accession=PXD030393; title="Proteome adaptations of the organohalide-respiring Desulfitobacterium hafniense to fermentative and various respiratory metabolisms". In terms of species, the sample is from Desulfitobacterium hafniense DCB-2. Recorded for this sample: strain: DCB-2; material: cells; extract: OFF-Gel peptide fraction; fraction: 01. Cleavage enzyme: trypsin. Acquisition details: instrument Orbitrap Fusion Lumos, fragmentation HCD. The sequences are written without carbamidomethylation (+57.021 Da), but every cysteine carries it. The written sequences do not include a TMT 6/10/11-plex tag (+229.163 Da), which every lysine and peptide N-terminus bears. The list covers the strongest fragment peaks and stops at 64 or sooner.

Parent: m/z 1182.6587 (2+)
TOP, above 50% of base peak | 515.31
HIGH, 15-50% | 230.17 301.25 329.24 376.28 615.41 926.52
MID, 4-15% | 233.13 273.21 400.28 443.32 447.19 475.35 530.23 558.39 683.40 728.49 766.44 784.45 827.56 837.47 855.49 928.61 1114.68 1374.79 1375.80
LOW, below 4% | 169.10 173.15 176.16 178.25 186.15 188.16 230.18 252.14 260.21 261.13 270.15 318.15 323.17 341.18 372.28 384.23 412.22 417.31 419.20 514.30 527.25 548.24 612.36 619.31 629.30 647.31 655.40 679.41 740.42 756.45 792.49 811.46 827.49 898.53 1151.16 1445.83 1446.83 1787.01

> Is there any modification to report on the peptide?
Yes, the peptide has oxidation on M17.

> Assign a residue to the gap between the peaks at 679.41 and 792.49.
The gap comes to 113.08. The residue that fits is leucine or isoleucine (L/I), residue mass 113.08.

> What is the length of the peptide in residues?
19 amino acid residues.

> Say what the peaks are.
  376.28 y1 +K
  475.35 y2 +V
  679.41 y4 +GM(ox)
  792.49 y5 +L
  329.24 b1 +V
  400.28 b2 +A
  515.31 b3 +D
  612.36 b4 +P
  683.40 b5 +A
  784.45 b6 +T
  855.49 b7 +A
  926.52 b8 +A
  558.39 y3-CH4SO
  615.41 y4-CH4SO
  728.49 y5-CH4SO
  827.56 y6-CH4SO
  928.61 y7-CH4SO
  1114.68 y9-CH4SO
  1374.79 y11-CH4SO
  1445.83 y12-CH4SO
  766.44 b6-H2O
  837.47 b7-H2O
  301.25 a1
  372.28 a2
  655.40 a5
  756.45 a6
  827.49 a7
  898.53 a8
  169.10 int. PA
  233.13 int. PY-CO
  252.14 int. PAT-H2O
  261.13 int. PY
  270.15 int. PAT
  318.15 int. PYG
  341.18 int. PATA
  412.22 int. PATAA
  447.19 int. PYGE
  548.24 int. PYGET
  647.31 int. PYGETV
  230.17 whole tag
  1375.80 y11-CH4SO isotope
  1446.83 y12-CH4SO isotope

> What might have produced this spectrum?
1. VADPATAAPYGETVLGM(ox)VK | 99%